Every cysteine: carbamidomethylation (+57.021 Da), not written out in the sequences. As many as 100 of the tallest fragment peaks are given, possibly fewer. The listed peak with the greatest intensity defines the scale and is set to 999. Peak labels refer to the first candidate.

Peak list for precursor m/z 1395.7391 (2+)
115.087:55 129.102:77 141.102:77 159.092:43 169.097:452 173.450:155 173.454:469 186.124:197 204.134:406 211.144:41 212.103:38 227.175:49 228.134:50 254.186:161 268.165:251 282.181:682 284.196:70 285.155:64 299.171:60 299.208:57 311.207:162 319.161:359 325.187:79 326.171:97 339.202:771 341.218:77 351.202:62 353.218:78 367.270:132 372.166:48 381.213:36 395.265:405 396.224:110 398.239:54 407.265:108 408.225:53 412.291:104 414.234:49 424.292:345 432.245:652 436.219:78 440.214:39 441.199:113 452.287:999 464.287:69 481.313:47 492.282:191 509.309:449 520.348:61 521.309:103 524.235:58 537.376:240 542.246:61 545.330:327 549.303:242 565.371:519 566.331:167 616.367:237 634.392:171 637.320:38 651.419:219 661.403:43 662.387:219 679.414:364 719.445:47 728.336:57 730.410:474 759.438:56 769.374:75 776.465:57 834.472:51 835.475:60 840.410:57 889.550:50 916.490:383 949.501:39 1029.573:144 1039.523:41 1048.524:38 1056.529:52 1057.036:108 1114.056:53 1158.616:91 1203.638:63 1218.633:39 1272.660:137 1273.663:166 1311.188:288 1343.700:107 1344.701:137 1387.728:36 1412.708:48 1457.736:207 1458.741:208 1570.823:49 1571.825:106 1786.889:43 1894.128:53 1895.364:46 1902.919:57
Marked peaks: 204.134 is y2; 319.161 is y3; 432.245 is y4; 545.330 is y5; 616.367 is y6; 730.410 is y7; 916.490 is y8; 1029.573 is y9; 1158.616 is y10; 1272.660 is y11; 1343.700 is y12; 1457.736 is y13; 1570.823 is y14; 1786.889 is y16; 1056.529 is y19^2+; 268.165 is b3; 339.202 is b4; 452.287 is b5; 565.371 is b6; 679.414 is b7; 776.465 is b8; 889.550 is b9; 129.102 is y1-H2O; 186.124 is y2-H2O; 414.234 is y4-H2O; 661.403 is b7-H2O; 662.387 is b7-NH3; 759.438 is b8-NH3; 311.207 is a4; 424.292 is a5; 537.376 is a6; 651.419 is a7; 141.102 is internal PA-CO; 169.097 is internal PA; 211.144 is internal LP; 212.103 is internal NP; 227.175 is internal IL; 228.134 is internal LN; 282.181 is internal LPA; 299.171 is internal INA; 325.187 is internal LNP; 326.171 is internal PID; 341.218 is internal ILN; 372.166 is internal WNA; 395.265 is internal LPAI; 440.214 is internal NPID; 441.199 is internal PIDD; 509.309 is internal PAILN; 542.246 is internal PIDDT; 159.092 is imm. W; 1057.036 is y19^2+ M+1; 1273.663 is y11 M+1; 1344.701 is y12 M+1; 1458.741 is y13 M+1
First choice: GLPAILNPIDDTINANELWNAILDGK
Confidence in the match: confident, 99%
Alternative assignments: n/a
Chemical formula: C125H200N32O40; Error: +1.3 ppm; Cleavages seen: 21 of 25; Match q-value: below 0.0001; Protein match: Molybdopterin oxidoreductase, chain A (SMUL_0274, A0AA86AIZ4); Protein positions: 443-468; Residues the ladder does not order: G1-P3, D11-T12, G25-K26

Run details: Organisms in this study: Sulfurospirillum multivorans and Sulfurospirillum cavolei NBRC 109482. Sample conditions: material: cells; extract: crude extract, short SDS gel cleanup. Proteolysis: trypsin. Instrument: Orbitrap Fusion; fragmentation: HCD.